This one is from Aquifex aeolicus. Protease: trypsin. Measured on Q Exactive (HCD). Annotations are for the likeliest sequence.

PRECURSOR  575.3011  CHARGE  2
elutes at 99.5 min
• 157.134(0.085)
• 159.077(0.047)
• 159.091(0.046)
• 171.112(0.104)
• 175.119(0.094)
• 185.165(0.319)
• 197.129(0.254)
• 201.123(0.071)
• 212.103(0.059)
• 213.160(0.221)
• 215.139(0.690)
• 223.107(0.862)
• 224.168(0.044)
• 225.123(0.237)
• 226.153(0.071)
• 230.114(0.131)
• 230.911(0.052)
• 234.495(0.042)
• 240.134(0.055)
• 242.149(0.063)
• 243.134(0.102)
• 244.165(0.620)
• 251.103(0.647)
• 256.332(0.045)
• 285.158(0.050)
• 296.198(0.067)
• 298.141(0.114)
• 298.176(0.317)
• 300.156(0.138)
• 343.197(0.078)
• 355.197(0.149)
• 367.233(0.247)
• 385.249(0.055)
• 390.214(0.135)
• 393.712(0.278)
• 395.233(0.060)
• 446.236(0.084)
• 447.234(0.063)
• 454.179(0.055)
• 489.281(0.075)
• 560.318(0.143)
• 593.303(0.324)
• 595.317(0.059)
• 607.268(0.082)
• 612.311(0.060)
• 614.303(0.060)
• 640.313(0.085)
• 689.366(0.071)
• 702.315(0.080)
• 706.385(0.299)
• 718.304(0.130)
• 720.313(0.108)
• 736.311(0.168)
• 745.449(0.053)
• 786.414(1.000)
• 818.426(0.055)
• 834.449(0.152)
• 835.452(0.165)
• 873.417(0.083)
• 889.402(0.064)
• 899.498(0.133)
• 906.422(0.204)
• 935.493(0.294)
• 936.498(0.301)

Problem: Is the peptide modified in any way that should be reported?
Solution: No reportable modification.

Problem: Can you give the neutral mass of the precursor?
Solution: Multiplying (m/z − 1.00728) by 2 gives a neutral mass of 1148.588 Da.

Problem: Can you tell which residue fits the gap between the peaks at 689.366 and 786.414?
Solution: gap=97.048; residue=proline (P); residue mass=97.053

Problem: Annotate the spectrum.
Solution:
390.214  y3 +GWK
489.281  y4 +V
560.318  y5 +A
689.366  y6 +E
786.414  y7 +P
393.712  y7²⁺
899.498  y8 +I
251.103  b2 +SY
223.107  a2
298.141  internal PEA
300.156  internal EAV
640.313  internal PEAVGW
159.091  immonium W

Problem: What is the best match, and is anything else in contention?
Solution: SYIPEAVGWK
Estimated probability: 0.99
Alternatives: none found

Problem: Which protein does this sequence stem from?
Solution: Thiamine-monophosphate kinase (thiL, O67883), residues 54 to 63.

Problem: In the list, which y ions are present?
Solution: y3, y4, y5, y6, y7 and y8.

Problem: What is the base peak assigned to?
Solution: m/z 786.414 is due to y7, that is, the last 7 residues (PEAVGWK), charge 1+.